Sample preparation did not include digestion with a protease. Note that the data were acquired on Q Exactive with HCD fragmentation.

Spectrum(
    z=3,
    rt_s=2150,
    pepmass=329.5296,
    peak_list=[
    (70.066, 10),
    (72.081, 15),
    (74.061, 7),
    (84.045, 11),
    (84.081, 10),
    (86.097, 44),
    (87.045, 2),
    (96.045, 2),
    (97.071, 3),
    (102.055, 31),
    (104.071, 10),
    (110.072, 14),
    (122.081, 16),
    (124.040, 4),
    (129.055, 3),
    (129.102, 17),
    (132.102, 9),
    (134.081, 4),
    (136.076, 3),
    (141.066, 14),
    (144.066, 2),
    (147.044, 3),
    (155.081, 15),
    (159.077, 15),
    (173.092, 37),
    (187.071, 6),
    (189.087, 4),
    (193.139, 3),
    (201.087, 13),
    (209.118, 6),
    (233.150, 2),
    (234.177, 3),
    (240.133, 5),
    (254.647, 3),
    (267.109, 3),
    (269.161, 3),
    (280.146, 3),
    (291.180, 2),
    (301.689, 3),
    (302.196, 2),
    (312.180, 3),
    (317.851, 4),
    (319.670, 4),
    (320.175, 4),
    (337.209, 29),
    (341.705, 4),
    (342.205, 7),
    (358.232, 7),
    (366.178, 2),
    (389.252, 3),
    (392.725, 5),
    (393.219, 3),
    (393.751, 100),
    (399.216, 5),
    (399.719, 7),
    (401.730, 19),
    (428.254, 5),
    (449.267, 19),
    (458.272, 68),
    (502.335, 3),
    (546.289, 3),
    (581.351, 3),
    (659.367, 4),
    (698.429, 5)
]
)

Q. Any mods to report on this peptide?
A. Nope.

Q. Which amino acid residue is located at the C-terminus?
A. L/I, that is, leucine or isoleucine.

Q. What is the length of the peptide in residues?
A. Length: 9 residues.

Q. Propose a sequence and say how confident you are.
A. AEAGRLRTL
Posterior probability: 0.99

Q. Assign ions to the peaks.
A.
- immonium T, 74.061
- immonium E-H2O, 84.045
- immonium L/I, 86.097
- immonium E, 102.055
- y1, 132.102
- a2, 173.092
- b2, 201.087
- y2, 233.150
- y6++, 358.232
- y3, 389.252
- y7++, 393.751
- y8-H2O++, 449.267
- y8++, 458.272
- y4, 502.335
- y6-NH3, 698.429

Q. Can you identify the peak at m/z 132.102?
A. At m/z 132.102 the ion is y1, which denotes the last residue (L), charge 1+.

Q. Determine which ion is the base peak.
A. m/z 393.751 is identified as y7++, representing the last 7 residues (AGRLRTL), charge 2+.